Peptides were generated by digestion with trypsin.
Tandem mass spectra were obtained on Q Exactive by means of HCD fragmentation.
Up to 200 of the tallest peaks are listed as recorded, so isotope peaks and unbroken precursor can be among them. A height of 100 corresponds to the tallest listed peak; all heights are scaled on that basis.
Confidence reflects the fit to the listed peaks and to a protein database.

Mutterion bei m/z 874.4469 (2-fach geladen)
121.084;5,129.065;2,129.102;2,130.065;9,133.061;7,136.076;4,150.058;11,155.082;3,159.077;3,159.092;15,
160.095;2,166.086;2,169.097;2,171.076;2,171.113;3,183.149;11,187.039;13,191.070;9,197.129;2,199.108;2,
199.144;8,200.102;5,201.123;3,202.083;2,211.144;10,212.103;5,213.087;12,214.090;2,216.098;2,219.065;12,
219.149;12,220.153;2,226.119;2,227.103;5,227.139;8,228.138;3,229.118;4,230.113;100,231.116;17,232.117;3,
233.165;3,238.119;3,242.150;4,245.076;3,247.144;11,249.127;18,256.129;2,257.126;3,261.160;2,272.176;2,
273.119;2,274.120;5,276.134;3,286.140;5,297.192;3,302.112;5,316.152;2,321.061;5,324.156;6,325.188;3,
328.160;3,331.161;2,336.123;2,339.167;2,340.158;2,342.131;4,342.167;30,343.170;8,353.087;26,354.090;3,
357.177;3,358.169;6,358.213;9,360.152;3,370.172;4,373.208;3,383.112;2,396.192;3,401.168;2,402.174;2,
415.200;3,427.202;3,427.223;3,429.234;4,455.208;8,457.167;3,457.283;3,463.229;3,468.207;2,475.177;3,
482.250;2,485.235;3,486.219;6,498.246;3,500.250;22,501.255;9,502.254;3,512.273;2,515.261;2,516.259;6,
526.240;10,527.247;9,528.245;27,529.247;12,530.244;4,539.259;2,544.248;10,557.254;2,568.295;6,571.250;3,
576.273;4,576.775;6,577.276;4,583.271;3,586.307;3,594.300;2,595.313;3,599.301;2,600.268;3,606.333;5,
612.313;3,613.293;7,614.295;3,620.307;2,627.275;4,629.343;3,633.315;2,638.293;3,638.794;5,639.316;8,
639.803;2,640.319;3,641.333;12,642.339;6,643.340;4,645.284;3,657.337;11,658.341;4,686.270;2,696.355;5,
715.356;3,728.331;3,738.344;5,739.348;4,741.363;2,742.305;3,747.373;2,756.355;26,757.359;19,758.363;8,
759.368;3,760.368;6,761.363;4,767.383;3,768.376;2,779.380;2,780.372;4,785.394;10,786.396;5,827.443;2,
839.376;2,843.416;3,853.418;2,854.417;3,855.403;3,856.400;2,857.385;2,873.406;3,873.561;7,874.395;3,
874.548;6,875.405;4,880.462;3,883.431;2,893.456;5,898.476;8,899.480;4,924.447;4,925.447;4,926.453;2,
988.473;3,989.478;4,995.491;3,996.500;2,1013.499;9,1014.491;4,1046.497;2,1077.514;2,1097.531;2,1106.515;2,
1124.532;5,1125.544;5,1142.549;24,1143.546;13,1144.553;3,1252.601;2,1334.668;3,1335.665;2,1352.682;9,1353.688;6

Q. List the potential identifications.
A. AAGASWIQLDEPLFVM (90%)

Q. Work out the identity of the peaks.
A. 150.058 [y1] | 249.127 [y2] | 396.192 [y3] | 606.333 [y5] | 200.102 [b3] | 358.169 [b5] | 544.248 [b6] | 657.337 [b7] | 785.394 [b8] | 898.476 [b9] | 1013.499 [b10] | 1142.549 [b11] | 1352.682 [b13] | 231.116 [y2-H2O] | 340.158 [b5-H2O] | 526.240 [b6-H2O] | 639.316 [b7-H2O] | 767.383 [b8-H2O] | 768.376 [b8-NH3] | 880.462 [b9-H2O] | 995.491 [b10-H2O] | 1124.532 [b11-H2O] | 1334.668 [b13-H2O] | 516.259 [a6] | 629.343 [a7] | 216.098 [internal GAS] | 342.131 [internal DEP] | 357.177 [internal QLD] | 358.213 [internal PLF] | 402.174 [internal GASW] | 457.283 [internal PLFV] | 486.219 [internal QLDE] | 515.261 [internal SWIQ] | 159.092 [imm. W] | 160.095 [imm. W M+1] | 232.117 [y2-H2O M+1] | 640.319 [b7-H2O M+1] | 658.341 [b7 M+1] | 786.396 [b8 M+1] | 899.480 [b9 M+1] | 996.500 [b10-H2O M+1] | 1125.544 [b11-H2O M+1] | 1143.546 [b11 M+1] | 1144.553 [b11 M+2] | 1335.665 [b13-H2O M+1] | 1353.688 [b13 M+1]

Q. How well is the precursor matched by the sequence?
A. The computed m/z is 874.4398; the error is therefore +8.1 ppm.

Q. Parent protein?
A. 5-methyltetrahydropteroyltriglutamate--homocysteine methyltransferase 2 (MS2, Q9SRV5, Arabidopsis thaliana), residues 197 to 212 (not unique: other genes encoding it, 5).